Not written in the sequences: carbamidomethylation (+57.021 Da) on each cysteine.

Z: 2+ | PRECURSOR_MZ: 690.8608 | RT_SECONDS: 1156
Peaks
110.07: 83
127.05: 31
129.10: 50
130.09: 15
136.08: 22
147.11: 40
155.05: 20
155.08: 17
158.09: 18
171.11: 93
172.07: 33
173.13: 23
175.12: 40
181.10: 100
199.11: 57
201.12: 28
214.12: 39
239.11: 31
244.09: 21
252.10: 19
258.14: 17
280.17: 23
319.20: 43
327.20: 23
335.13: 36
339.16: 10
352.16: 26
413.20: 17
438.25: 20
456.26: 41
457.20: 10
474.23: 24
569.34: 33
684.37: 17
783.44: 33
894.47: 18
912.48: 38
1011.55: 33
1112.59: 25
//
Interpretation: GNPTVEVDLHTAK, 0.99
Modifications: none; Theoretical neutral mass: 1379.7045 Da; Mass error: +1.8 ppm; Backbone bonds with an ion: 10 of 12; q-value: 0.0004; Protein: Beta-enolase (Eno3, P21550); Position in protein: 16-28; Species: Mus musculus; Measured neutral mass: 1379.707 Da
Assigned peaks:
internal PT-H2O: 181.10
internal PT-CO: 171.11
H immonium: 110.07
internal PT: 199.11
y1-H2O: 129.10
y3: 319.20
y4: 456.26
y1: 147.11
y8: 912.48
y7: 783.44
b2: 172.07
y5: 569.34
y9: 1011.55
internal HT: 239.11
y2-NH3: 201.12
b4-H2O: 352.16
y10: 1112.59
y4-H2O: 438.25
b2-NH3: 155.05
b3-NH3: 252.10
y8-H2O: 894.47
y6: 684.37
y1-NH3: 130.09

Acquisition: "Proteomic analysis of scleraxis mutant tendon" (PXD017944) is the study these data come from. organism=Mus musculus. The sample: material: plantaris tendon; genotype: scleraxis mutant; treatment: mechanical overload; time: 14 days overload; extract: 4 M guanidine-HCl soluble fraction. Digestion of the proteins employed trypsin. The peptides were measured on Q Exactive.